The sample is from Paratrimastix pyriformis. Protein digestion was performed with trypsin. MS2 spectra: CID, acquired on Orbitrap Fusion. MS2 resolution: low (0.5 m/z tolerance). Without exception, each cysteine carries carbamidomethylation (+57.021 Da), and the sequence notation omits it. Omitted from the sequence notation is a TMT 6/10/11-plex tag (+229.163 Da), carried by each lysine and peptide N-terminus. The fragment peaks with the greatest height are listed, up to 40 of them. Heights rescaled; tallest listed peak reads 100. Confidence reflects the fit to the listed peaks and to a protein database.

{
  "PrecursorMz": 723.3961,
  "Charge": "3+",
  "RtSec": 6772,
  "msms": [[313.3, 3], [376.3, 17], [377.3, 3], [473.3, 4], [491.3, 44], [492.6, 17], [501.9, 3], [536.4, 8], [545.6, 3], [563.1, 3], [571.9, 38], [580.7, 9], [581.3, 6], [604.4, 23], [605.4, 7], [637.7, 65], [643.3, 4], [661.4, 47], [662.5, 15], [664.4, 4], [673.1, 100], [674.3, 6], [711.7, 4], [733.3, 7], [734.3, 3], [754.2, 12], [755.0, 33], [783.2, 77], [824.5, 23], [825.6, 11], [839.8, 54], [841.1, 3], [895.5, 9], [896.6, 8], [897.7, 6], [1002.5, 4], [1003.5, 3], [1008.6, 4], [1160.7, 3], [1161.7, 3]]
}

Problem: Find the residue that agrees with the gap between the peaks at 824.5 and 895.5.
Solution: Observed difference: 71.0. Matching residue: alanine (A). Residue mass: 71.0.

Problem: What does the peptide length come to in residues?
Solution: Number of residues: 16.

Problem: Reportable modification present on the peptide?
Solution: Yes, the peptide has oxidation on M1.

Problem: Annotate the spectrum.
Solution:
y(1) +K: 376.3
y(2) +D: 491.3
y(4) +GL: 661.4
y(5) +Y: 824.5
y(6) +A: 895.5
y(7) +I: 1008.6
b(4): 733.3
b(7) +PTA: 1002.5
b(9) +SA: 1160.7
b(9)(2+): 580.7
b(10)(2+) +I: 637.7
b(11)(2+) +A: 673.1
b(12)(2+) +Y: 754.2
y(4)-H2O: 643.3
b(8)-H2O(2+): 536.4
b(9)-H2O(2+): 571.9
y(3) or b(3): 604.4
y(13)(2+) or b(13)(2+): 783.2
b(14)(2+) or y(14)(2+): 839.8
y(4) iso1: 662.5
b(4) iso1: 734.3
y(5) iso1: 825.6
b(7) iso1: 1003.5

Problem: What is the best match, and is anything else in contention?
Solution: M[Oxidation]INEPTASAIAYGLDK 99%